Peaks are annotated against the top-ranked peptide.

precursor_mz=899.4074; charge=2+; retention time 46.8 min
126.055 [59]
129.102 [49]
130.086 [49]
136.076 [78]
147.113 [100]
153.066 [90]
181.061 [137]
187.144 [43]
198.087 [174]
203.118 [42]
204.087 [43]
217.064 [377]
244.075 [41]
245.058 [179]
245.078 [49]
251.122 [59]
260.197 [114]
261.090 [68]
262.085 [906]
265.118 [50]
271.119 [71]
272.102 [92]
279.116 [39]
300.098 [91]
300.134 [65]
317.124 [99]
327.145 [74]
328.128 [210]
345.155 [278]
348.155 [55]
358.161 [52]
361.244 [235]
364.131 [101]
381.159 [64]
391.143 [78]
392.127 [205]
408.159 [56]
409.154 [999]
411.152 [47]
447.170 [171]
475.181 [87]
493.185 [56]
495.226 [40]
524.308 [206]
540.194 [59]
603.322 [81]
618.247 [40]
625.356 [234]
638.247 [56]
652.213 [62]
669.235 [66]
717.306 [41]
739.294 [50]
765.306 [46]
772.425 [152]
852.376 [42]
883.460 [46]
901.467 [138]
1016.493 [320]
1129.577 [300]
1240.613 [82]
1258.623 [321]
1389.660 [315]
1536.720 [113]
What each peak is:
y1 +K: 147.11
y2 +L: 260.20
y3 +T: 361.24
y4 +Y: 524.31
y5 +T: 625.36
y6 +F: 772.43
y7 +E: 901.47
y8 +D: 1016.49
y9 +I: 1129.58
y10 +E: 1258.62
y11 +M: 1389.66
y12 +F: 1536.72
b2 +M(ox)N: 262.09
b3 +F: 409.15
b4 +M: 540.19
b5 +E: 669.24
y1-H2O: 129.10
y1-NH3: 130.09
y7-H2O: 883.46
y10-H2O: 1240.61
b2-CH4SO: 198.09
b2-H2O: 244.08
b2-NH3: 245.06
b3-CH4SO: 345.16
b3-H2O: 391.14
b3-NH3: 392.13
b5-NH3: 652.21
a3: 381.16
internal DE: 245.08
internal FM-CO: 251.12
internal ME: 261.09
internal TY: 265.12
internal FM: 279.12
internal EID: 358.16
internal FME: 408.16
Y immonium: 136.08
Leading candidate: M(ox)NFMEIDEFTYTLK - very high, 99%
Mods: oxidation on M1
Molecular formula: C81H120N16O26S2
Precursor mass error: +0.1 ppm
Backbone bonds with an ion: 12 of 13
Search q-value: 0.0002
Protein match: Larval serum protein 1 alpha chain (Lsp1alpha, P11995)
Organism: Drosophila melanogaster
Order not shown by the fragments: M1-N2

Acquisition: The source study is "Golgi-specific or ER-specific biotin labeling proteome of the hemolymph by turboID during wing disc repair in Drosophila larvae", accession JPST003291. This sample is of Drosophila melanogaster origin. Digestion of the proteins employed trypsin. The fragmentation method was HCD, and the measurements were made on Q Exactive.